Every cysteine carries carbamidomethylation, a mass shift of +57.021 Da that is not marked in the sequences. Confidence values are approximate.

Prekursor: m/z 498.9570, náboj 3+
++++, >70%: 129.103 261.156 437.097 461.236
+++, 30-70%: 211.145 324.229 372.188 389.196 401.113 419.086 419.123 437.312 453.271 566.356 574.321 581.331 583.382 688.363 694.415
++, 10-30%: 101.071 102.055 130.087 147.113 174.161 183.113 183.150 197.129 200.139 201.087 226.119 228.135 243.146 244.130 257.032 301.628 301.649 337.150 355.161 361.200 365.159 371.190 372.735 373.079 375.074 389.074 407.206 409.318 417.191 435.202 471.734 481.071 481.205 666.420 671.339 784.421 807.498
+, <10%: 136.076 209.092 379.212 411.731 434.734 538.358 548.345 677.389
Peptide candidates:
1. LPLLEQLNLAENK: high, 95%
PTMs: none
Precursor error: +2.6 ppm
Matched intensity: 60%
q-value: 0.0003
Stretches of unproven order: L1-P2, A10-E11
Matched peaks:
y4 461.236
y2 261.156
y1-H2O 129.103
b6 694.415
b3 324.229
y6 688.363
y3-H2O 372.188
y5 574.321
b5 566.356
b2 211.145
b4 437.312
PLLE internal 453.271
PLLEQ internal 581.331
a2 183.150
imm. Q 101.071
LN internal 228.135
y1 147.113
y6-NH3 671.339
y2-NH3 244.130
a4 409.318
b7 807.498
imm. E 102.055
LN-CO internal 200.139
AE internal 201.087
y1-NH3 130.087
y7-NH3 784.421
a6 666.420
y2-H2O 243.146
b5-H2O 548.345
a5 538.358
b6-NH3 677.389

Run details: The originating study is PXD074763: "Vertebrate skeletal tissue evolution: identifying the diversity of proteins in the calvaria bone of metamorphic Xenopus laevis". In terms of species, the sample is from Xenopus laevis. Sample conditions: material: calvaria bone (frontoparietal); time: stage NF60 (metamorphic tadpole). The protease here was trypsin. Fragment spectra were generated by HCD and measured on Q Exactive HF-X.